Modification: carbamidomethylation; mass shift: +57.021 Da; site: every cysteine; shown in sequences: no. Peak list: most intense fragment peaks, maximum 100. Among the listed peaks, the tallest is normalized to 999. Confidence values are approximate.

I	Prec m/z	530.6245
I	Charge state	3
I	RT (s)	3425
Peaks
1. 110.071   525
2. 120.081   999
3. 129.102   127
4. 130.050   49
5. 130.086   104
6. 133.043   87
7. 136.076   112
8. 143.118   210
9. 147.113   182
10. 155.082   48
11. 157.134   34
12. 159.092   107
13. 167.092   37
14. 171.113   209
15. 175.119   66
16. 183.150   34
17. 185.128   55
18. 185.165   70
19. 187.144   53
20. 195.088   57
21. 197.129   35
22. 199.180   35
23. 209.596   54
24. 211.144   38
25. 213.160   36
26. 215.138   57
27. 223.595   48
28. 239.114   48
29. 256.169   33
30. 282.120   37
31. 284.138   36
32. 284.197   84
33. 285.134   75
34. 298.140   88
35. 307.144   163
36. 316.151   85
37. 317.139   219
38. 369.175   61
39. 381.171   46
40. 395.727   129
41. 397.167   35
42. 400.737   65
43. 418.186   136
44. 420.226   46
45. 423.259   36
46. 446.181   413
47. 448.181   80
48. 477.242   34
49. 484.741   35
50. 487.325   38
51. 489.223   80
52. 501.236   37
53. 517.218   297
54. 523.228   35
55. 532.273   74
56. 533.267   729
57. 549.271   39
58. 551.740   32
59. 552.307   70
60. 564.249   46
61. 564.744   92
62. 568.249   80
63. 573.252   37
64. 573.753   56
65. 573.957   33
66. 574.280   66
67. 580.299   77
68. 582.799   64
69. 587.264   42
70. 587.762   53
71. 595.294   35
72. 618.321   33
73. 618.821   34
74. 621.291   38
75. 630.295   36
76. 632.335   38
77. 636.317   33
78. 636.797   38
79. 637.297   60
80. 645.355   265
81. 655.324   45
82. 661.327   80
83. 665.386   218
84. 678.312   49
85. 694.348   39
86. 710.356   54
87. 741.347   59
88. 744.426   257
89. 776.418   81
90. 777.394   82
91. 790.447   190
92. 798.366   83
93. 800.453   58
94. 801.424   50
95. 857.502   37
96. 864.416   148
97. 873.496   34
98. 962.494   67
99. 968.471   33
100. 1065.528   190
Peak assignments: 175.119 [y1+ +R], 741.347 [y6+], 798.366 [y7+ +G], 968.471 [y9+ +GL], 484.741 [y9++], 1065.528 [y10+ +P], 533.267 [y10++], 582.799 [y11++ +V], 618.321 [y12++ +A], 171.113 [b2+ +GL], 284.197 [b3+ +L], 418.186 [y3-H2O+], 209.596 [y3-H2O++], 489.223 [y4-H2O+], 143.118 [a2+], 110.071 [H immonium], 133.043 [C(cam) immonium], 618.821 [y12++ iso1]
Proposed peptide: GLLAAVPGLGPHATCR
Conf.: 99%
Elemental formula: C69H116N22O19S
Share of listed intensity explained: 27%
Observed mass: 1588.852 Da
Residues the ladder does not order: G1-L2, G8-L9, P11-C15
Likely co-fragmented peptide: RCEAFGWHTIIVDGHSVEELCK (5+, m/z 529.46): 147.113 [y1+], 307.144 [y2+], 317.139 [b2+], 420.226 [y3+], 446.181 [b3+], 517.218 [b4+], 549.271 [y4+], 678.312 [y5+], 864.416 [y7+]

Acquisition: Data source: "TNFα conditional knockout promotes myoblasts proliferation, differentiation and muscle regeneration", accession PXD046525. Source organism: Mus musculus. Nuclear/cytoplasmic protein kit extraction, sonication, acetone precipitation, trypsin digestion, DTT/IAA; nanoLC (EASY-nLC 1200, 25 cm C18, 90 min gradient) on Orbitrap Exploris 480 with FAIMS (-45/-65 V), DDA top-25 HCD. Conditions of this sample: material: primary myoblasts; genotype: floxed control (Tnf flox); time: 2 days differentiation; extract: cytoplasmic protein fraction. Proteolysis: trypsin. Instrument: Orbitrap Exploris 480 (fragmentation by HCD).